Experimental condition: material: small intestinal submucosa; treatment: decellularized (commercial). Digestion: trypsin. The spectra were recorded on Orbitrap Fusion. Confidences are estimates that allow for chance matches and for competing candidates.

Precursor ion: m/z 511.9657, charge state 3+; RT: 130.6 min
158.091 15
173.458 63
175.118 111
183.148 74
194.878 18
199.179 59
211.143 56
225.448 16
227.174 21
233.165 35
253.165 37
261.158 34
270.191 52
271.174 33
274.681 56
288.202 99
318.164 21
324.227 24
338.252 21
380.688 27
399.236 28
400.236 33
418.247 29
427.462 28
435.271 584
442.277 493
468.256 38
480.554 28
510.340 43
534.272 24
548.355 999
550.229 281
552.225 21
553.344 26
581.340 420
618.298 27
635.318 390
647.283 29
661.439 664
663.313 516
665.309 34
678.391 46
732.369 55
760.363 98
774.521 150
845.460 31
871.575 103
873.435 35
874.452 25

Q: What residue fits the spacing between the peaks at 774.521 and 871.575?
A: Observed difference: 97.054. Matching residue: proline (P). Residue mass: 97.053.

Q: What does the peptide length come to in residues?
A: Peptide length = 12 residues.

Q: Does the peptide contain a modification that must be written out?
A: Yes, the peptide has trioxidation on C4.

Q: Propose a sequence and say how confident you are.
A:
1. LREC[Trioxidation]LPLIIFLR | probable

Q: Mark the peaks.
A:
y1+	175.12
y2+	288.20
y3+	435.27
y4+	548.36
y4++	274.68
y5+	661.44
y6+	774.52
y7+	871.58
b2+	270.19
b3+	399.24
b4+	550.23
b5+	663.31
b6+	760.36
b6++	380.69
y1-NH3+	158.09
y2-NH3+	271.17
y3-NH3+	418.25
b2-NH3+	253.17
a5+	635.32
a6+	732.37
internal-LP-CO	183.15
internal-LI-CO	199.18
internal-LP	211.14
internal-LI	227.17
internal-IF-CO	233.17
internal-IF	261.16
internal-LPL	324.23

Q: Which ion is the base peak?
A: It is y4+ at m/z 548.355: the last 4 residues (IFLR), charge 1+.

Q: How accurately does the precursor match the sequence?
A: The computed m/z is 511.9656; the error is therefore +0.3 ppm.